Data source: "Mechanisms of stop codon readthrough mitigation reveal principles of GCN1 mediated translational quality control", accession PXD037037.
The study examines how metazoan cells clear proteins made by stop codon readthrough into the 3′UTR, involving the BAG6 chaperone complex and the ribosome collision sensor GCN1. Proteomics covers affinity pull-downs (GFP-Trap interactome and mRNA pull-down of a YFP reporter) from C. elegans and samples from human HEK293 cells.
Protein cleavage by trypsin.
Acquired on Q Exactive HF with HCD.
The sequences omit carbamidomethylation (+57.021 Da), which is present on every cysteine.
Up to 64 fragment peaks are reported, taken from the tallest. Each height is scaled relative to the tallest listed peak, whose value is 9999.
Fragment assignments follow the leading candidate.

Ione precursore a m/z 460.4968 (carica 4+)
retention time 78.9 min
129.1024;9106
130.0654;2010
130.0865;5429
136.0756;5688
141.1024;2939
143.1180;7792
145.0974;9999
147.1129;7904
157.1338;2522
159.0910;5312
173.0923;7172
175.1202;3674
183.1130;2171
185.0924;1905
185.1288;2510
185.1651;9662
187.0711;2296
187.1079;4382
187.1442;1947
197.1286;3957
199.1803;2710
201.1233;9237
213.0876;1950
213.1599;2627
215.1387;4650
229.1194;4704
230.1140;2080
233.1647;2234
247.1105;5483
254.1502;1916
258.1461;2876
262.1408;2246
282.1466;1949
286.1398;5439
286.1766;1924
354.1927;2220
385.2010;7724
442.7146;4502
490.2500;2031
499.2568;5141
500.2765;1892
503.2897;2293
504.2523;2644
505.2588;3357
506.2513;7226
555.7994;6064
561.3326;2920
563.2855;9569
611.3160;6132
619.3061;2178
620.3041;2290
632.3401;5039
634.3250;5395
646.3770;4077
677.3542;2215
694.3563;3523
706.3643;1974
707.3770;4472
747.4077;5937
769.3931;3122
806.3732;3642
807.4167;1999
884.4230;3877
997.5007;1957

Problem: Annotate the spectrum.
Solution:
147.1129: y1
503.2897: y4
632.3401: y5
769.3931: y6
385.2010: y6^2+
884.4230: y7
442.7146: y7^2+
997.5007: y8
499.2568: y8^2+
555.7994: y9^2+
229.1194: b2
286.1398: b3
500.2765: b5
129.1024: y1-H2O
130.0865: y1-NH3
490.2500: y8-H2O^2+
611.3160: y10-NH3^2+
201.1233: a2
258.1461: a3

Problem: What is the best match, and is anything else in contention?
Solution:
  VEGLTTQLLDHEERAK (99%)

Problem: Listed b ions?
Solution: b2, b3 and b5.

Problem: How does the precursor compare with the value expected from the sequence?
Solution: The mass error is +2.6 ppm, as the calculated m/z is 460.4956.

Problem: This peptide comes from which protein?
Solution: Myosin-11 (nmy-1, Q20641, Caenorhabditis elegans), residues 1007 to 1022.

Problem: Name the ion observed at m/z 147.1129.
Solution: m/z 147.1129 = y1; the last residue (K), charge 1+.